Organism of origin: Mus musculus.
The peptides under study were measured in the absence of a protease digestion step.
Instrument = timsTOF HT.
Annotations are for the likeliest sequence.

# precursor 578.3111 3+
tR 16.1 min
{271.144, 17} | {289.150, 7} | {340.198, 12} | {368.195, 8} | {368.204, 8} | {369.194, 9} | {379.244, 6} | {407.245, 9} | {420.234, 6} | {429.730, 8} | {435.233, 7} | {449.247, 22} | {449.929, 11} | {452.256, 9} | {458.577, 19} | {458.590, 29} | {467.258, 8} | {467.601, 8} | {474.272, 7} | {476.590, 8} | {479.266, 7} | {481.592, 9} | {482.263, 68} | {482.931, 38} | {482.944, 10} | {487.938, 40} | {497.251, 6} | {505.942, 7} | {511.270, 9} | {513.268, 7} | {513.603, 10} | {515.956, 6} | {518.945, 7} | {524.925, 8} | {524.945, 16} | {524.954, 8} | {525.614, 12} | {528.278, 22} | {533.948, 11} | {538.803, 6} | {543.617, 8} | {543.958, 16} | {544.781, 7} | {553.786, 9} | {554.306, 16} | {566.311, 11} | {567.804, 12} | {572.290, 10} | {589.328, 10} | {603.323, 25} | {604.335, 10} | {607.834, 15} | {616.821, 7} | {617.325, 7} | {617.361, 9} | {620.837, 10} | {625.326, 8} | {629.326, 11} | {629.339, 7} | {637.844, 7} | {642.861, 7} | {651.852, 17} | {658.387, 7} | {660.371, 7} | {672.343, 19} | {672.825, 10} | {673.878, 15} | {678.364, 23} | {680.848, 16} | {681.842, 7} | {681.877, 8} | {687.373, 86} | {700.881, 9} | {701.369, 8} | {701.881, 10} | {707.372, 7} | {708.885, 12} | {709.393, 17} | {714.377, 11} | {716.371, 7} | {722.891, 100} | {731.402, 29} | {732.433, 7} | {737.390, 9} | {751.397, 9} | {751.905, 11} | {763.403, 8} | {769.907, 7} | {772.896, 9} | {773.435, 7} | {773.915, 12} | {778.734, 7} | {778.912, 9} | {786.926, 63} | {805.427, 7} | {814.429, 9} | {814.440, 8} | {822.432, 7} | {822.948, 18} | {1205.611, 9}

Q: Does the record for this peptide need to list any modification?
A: Negative.

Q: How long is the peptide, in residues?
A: Length: 17 residues.

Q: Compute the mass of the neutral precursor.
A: Taking the proton mass 1.00728 off the m/z and then multiplying by 3 gives 1731.911 Da.

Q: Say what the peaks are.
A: {"y3+": 289.150, "y6+": 528.278, "y7+": 629.326, "b4+": 407.245, "b9++": 479.266, "b11++": 603.323, "b12++": 651.852, "b13++": 687.373, "b14++": 722.891, "b15++": 786.926, "b16++": 822.432, "b13-H2O++": 678.364, "b14-NH3++": 714.377, "a4+": 379.244, "int. PAAQ": 368.195}

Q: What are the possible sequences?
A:
1. VLGHHLGKDFTPAAQAA (99%)

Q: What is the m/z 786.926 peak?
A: m/z 786.926 corresponds to b15++, i.e. the first 15 residues (VLGHHLGKDFTPAAQ), charge 2+.

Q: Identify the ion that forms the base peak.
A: The signal at m/z 722.891 is annotated b14++: the first 14 residues (VLGHHLGKDFTPAA), charge 2+.

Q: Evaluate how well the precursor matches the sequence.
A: The mass error is +3.4 ppm, as the calculated m/z is 578.3092.

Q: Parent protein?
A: Hemoglobin subunit beta-2 (Hbb-b2, P02089), residues 114 to 130; number of other genes with the same peptide: 5.